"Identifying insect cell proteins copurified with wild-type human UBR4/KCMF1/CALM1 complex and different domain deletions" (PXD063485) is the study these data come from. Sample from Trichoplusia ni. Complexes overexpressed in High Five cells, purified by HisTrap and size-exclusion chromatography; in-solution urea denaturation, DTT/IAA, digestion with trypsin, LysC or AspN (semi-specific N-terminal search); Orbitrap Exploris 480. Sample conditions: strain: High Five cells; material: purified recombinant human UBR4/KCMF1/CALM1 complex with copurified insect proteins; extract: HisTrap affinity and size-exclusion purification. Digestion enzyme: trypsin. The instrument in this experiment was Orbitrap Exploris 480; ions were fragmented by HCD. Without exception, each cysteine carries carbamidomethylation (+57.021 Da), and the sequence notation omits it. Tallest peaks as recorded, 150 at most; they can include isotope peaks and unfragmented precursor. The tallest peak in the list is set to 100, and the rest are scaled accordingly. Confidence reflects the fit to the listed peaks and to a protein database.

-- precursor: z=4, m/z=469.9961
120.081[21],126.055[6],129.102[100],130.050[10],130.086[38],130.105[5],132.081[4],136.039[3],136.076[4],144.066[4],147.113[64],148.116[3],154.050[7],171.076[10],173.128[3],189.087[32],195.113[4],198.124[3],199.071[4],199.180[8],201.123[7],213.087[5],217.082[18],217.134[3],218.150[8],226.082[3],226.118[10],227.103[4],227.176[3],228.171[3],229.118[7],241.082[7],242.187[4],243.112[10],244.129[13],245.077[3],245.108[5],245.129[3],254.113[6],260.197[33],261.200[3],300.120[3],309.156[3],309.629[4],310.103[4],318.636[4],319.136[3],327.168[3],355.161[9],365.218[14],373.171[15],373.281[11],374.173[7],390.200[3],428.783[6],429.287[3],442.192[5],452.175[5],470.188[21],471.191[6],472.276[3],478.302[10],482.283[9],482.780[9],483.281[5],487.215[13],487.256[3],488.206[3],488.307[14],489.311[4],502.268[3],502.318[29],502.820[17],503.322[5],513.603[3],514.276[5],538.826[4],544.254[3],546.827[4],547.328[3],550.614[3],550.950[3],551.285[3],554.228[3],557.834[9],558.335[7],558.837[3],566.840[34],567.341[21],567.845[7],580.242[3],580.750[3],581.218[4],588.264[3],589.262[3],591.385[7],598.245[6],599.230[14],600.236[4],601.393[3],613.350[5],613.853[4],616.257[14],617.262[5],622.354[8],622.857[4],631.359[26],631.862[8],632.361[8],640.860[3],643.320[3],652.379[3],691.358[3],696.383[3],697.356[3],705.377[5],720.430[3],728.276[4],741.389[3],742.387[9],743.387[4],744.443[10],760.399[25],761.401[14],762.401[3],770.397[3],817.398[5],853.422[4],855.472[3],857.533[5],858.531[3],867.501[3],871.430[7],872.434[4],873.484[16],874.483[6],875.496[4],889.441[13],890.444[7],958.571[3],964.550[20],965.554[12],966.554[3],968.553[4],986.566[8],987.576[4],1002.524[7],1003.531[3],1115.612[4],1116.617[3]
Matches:
1. KDENEEEFRVLDILK | 99%
Formula: C82H133N21O29 | Explained intensity: 54% | Cleavages seen: 12 of 14 | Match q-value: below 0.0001 | Protein: 28S ribosomal protein S35, mitochondrial (LOC113508990, A0A7E5X5V2) | Residues: 35-49 | Stretches of unproven order: K1-D2, R9-V10
Peak labels:
- y1, 147.113
- y2, 260.197
- y3, 373.281
- y4, 488.307
- y5, 601.393
- y7++, 428.783
- y8++, 502.318
- y9++, 566.840
- y10++, 631.359
- y12+++, 502.268
- b2, 244.129
- b3, 373.171
- b4, 487.215
- b5, 616.257
- y1-H2O, 129.102
- y1-NH3, 130.086
- y2-H2O, 242.187
- y9-H2O++, 557.834
- y10-H2O++, 622.354
- b2-H2O, 226.118
- b2-NH3, 227.103
- b3-H2O, 355.161
- b5-H2O, 598.245
- b5-NH3, 599.230
- b5-NH3++, 300.120
- b6-NH3, 728.276
- b9-NH3++, 580.750
- a5, 588.264
- int(IL-CO), 199.180
- int(LD-CO), 201.123
- int(DE-CO), 217.082
- int(IL), 227.176
- int(LD), 229.118
- int(DE), 245.077
- Imm-F, 120.081
- y1-H2O M+1, 130.105
- y1 M+1, 148.116
- y2 M+1, 261.200
- b3 M+1, 374.173
- y7++ M+1, 429.287
- y4 M+1, 489.311
- y8++ M+1, 502.820
- y8++ M+2, 503.322
- y9-H2O++ M+1, 558.335
- y9-H2O++ M+2, 558.837
- y9++ M+1, 567.341
- y9++ M+2, 567.845
- b5-NH3 M+1, 600.236
- b5 M+1, 617.262
- y10-H2O++ M+1, 622.857
- y10++ M+1, 631.862
- y10++ M+2, 632.361